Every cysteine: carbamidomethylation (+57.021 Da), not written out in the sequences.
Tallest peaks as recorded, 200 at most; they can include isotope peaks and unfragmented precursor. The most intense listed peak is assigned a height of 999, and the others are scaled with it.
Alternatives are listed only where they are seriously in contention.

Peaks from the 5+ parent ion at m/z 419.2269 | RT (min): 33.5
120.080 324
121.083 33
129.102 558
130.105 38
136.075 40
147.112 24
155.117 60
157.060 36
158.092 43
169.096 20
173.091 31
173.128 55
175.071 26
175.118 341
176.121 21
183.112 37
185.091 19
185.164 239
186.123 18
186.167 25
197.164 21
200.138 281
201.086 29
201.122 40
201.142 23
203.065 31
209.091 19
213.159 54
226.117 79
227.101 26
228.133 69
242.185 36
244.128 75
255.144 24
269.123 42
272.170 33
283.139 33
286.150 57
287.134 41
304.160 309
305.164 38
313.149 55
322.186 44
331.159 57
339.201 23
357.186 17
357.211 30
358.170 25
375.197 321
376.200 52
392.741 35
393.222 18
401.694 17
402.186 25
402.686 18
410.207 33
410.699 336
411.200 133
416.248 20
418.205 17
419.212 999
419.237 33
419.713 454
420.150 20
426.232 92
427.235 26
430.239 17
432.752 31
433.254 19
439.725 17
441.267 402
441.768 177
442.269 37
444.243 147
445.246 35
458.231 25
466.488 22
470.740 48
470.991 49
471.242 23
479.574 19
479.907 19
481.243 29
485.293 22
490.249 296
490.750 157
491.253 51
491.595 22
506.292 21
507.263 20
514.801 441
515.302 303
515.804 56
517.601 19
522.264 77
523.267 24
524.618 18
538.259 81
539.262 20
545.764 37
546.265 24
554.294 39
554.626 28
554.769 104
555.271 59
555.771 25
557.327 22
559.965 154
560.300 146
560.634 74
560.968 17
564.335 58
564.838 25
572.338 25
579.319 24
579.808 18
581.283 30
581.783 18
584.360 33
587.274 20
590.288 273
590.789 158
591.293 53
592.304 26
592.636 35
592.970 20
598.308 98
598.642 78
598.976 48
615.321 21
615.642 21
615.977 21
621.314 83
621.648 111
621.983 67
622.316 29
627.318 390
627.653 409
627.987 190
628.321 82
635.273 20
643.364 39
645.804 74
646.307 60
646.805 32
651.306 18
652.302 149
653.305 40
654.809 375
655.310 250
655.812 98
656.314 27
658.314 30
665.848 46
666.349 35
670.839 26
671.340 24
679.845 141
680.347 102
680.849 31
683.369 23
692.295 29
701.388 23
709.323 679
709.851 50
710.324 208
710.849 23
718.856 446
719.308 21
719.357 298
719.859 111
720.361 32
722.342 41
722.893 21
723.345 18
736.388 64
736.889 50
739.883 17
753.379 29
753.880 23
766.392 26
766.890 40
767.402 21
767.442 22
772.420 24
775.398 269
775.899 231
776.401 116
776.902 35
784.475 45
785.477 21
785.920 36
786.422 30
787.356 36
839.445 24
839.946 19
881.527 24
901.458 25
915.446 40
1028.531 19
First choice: VLSDKLKEAETRAEFAER
Chance of being right: 99%
Modified residues: none
Molecular formula: C90H150N26O31
Mass error: +1.0 ppm
Bond coverage: 16 of 17
Protein match: Tropomyosin alpha-1 chain (TPM1, P09493)
Taxon: Homo sapiens
Measured neutral mass: 2091.098 Da
Order not shown by the fragments: V1-L2
Labelled peaks: 120.080 F immonium | 121.083 F immonium iso1 | 158.092 y_1-NH3 | 173.091 int EA-CO | 173.128 int LS-CO | 175.071 int SD-CO | 175.118 y_1 | 176.121 y_1 iso1 | 183.112 int LS-H2O | 185.164 a_2 | 186.167 a_2 iso1 | 201.086 int EA | 201.122 int LS | 203.065 int SD | 213.159 b_2 | 242.185 int KL | 244.128 int DK | 286.150 y_2-H2O | 287.134 y_2-NH3 | 304.160 y_2 | 305.164 y_2 iso1 | 313.149 int SDK-H2O | 331.159 int SDK | 357.186 y_3-H2O | 357.211 int DKL | 358.170 y_3-NH3 | 375.197 y_3 | 376.200 y_3 iso1 | 439.725 y_7++ | 444.243 int LSDK | 445.246 int LSDK iso1 | 458.231 int AETR | 479.574 y_12+++ | 479.907 y_12+++ iso1 | 481.243 y_8-H2O++ | 490.249 y_8++ | 490.750 y_8++ iso1 | 491.253 y_8++ iso2 | 522.264 y_4 | 523.267 y_4 iso1 | 545.764 y_9-H2O++ | 546.265 y_9-H2O++ iso1 | 554.769 y_9++ | 555.271 y_9++ iso1 | 555.771 y_9++ iso2 | 559.965 y_14+++ | 560.300 y_14+++ iso1 | 560.634 y_14+++ iso2 | 560.968 y_14+++ iso3 | 581.283 y_10-H2O++ | 581.783 y_10-H2O++ iso1 | 590.288 y_10++ | 590.789 y_10++ iso1 | 591.293 y_10++ iso2 | 598.308 y_15+++ | 598.642 y_15+++ iso1 | 598.976 y_15+++ iso2 | 627.318 y_16+++ | 627.653 y_16+++ iso1 | 627.987 y_16+++ iso2 | 628.321 y_16+++ iso3 | 645.804 y_11-H2O++ | 646.307 y_11-H2O++ iso1 | 646.805 y_11-H2O++ iso2 | 651.306 y_5 | 654.809 y_11++ | 655.310 y_11++ iso1 | 655.812 y_11++ iso2 | 656.314 y_11++ iso3 | 709.851 y_12-H2O++ | 718.856 y_12++ | 719.357 y_12++ iso1 | 719.859 y_12++ iso2 | 720.361 y_12++ iso3 | 722.342 y_6 | 723.345 y_6 iso1 | 766.392 y_13-H2O++ | 766.890 y_13-NH3++ | 775.398 y_13++ | 775.899 y_13++ iso1 | 776.401 y_13++ iso2 | 776.902 y_13++ iso3 | 785.920 b_14++ | 786.422 b_14++ iso1 | 839.445 y_14++ | 839.946 y_14++ iso1

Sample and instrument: The sample analysed here came from Homo sapiens. The proteins were cleaved with trypsin. The peptide ions were fragmented by HCD.